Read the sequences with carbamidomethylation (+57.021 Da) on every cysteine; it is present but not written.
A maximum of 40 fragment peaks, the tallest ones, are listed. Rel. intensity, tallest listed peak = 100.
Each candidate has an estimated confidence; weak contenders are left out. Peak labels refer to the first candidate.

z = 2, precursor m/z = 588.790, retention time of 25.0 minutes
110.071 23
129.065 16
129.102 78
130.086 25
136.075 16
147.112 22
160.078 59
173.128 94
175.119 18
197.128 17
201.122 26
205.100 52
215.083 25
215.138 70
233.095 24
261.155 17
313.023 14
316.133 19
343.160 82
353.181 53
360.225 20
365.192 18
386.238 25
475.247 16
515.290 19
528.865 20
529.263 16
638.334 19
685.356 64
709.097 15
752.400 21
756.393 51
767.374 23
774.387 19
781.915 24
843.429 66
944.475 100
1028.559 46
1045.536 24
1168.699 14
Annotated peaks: 147.11 [y1 +K]; 261.16 [y2 +N]; 685.36 [y6]; 756.39 [y7 +A]; 843.43 [y8 +S]; 944.48 [y9 +T]; 233.10 [b2 +MT]; 129.10 [y1-18]; 130.09 [y1-17]; 215.08 [b2-18]; 316.13 [b3-18]; 205.10 [a2]; 365.19 [internal HLN]; 110.07 [immonium H]
Proposed sequence: MTTSASSHLNK (99%)
Elemental formula: C47H81N15O18S
Intensity explained: 43%
Cleavages seen: 6 of 10
Source protein: Glutamine synthetase (GLUL, P15104)
Protein positions: 1-11

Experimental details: Organism(s): Homo sapiens. Proteins were subjected to digestion with trypsin. Ions fragmented via HCD.